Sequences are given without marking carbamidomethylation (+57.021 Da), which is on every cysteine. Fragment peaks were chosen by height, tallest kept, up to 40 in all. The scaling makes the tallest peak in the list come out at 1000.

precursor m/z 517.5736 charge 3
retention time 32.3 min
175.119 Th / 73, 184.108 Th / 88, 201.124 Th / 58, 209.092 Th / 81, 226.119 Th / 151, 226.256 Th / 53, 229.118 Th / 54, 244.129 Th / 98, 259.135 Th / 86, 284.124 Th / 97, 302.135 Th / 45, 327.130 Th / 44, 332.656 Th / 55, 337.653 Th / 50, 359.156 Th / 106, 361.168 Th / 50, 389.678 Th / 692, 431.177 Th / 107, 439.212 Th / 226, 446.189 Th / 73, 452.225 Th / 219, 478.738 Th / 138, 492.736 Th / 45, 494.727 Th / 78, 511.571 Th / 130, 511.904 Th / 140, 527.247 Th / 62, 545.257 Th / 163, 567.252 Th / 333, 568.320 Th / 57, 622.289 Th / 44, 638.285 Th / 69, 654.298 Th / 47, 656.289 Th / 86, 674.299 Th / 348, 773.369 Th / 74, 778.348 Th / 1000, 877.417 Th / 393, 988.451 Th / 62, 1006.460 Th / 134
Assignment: DKDSVEVGT[-18.0106]ADYNR, 0.90
Modifications: dehydration on T9 | Chemical formula: C64H99N19O26 | Explained intensity: 90% | Backbone bonds with an ion: 11 of 13 | Neutral mass: 1549.699 Da | Residues whose order the peaks leave open: D1-K2, Y12-N13
Ions assigned:
175.119 Th / 73 "y_1", 184.108 Th / 88 "n/a", 201.124 Th / 58 "int(VE-CO)", 209.092 Th / 81 "n/a", 226.119 Th / 151 "b_2-H2O", 226.256 Th / 53 "n/a", 229.118 Th / 54 "int(VE)", 244.129 Th / 98 "b_2", 259.135 Th / 86 "n/a", 284.124 Th / 97 "int(DSV-H2O)", 302.135 Th / 45 "int(DSV)", 327.130 Th / 44 "int(GT[-18.0106]AD)", 332.656 Th / 55 "n/a", 337.653 Th / 50 "b_6^2", 359.156 Th / 106 "b_3", 361.168 Th / 50 "y_6^2", 389.678 Th / 692 "y_7^2", 431.177 Th / 107 "int(DSVE)", 439.212 Th / 226 "y_8^2", 446.189 Th / 73 "b_4", 452.225 Th / 219 "y_3", 478.738 Th / 138 "n/a", 492.736 Th / 45 "b_10^2", 494.727 Th / 78 "y_9-H2O^2", 511.571 Th / 130 "prec-H2O^3", 511.904 Th / 140 "prec-NH3^3", 527.247 Th / 62 "b_5-H2O", 545.257 Th / 163 "b_5", 567.252 Th / 333 "y_4", 568.320 Th / 57 "n/a", 622.289 Th / 44 "n/a", 638.285 Th / 69 "y_5", 654.298 Th / 47 "y_12^2", 656.289 Th / 86 "b_6-H2O", 674.299 Th / 348 "b_6", 773.369 Th / 74 "b_7", 778.348 Th / 1000 "y_7", 877.417 Th / 393 "y_8", 988.451 Th / 62 "y_9-H2O", 1006.460 Th / 134 "y_9"

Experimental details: Sample: Arabidopsis thaliana. Sample conditions: strain: Col-0; genotype: wild type; material: root; treatment: abscisic acid (ABA); dose: 50 µM; time: 0 min; extract: phosphopeptide enrichment (HAMMOC). For digestion, trypsin was used. Fragmentation was carried out by HCD, with Q Exactive as the instrument.